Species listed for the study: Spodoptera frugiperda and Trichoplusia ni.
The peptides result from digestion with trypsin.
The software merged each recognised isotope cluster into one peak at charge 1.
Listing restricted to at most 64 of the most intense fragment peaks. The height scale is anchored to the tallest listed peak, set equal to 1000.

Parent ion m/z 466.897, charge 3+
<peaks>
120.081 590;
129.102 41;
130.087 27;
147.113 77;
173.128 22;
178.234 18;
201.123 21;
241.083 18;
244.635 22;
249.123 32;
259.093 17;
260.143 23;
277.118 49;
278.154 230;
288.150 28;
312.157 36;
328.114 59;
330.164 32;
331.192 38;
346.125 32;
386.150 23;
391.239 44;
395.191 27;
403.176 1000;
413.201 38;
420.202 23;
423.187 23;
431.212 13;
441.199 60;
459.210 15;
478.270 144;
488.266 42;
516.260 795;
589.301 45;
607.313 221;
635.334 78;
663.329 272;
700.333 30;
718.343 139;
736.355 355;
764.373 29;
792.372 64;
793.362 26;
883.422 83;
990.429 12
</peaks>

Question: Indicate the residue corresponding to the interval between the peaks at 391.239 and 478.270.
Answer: The step is 87.031; serine (S) has residue mass 87.032 and matches it.

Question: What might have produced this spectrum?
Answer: RMDIFEESIMK (99%)

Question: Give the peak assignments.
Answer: 120.081 immonium F, 129.102 y1-H2O, 130.087 y1-NH3, 147.113 y1, 173.128 SI-CO internal, 201.123 SI internal, 241.083 EE-H2O internal, 249.123 FE-CO internal, 259.093 EE internal, 260.143 y2-H2O, 277.118 FE internal, 278.154 y2, 288.150 b2, 312.157 ESI-H2O internal, 328.114 EES-H2O internal, 330.164 ESI internal, 346.125 EES internal, 386.150 b3-NH3, 391.239 y3, 403.176 b3, 459.210 EESI internal, 478.270 y4, 488.266 a4, 516.260 b4, 589.301 y5-H2O, 607.313 y5, 635.334 a5, 663.329 b5, 718.343 y6-H2O, 736.355 y6, 764.373 a6, 792.372 b6, 883.422 y7, 990.429 b8-H2O

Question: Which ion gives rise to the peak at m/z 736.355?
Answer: m/z 736.355 corresponds to y6, i.e. the last 6 residues (EESIMK), charge 1+.

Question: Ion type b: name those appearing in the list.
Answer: b2, b3, b4, b5 and b6.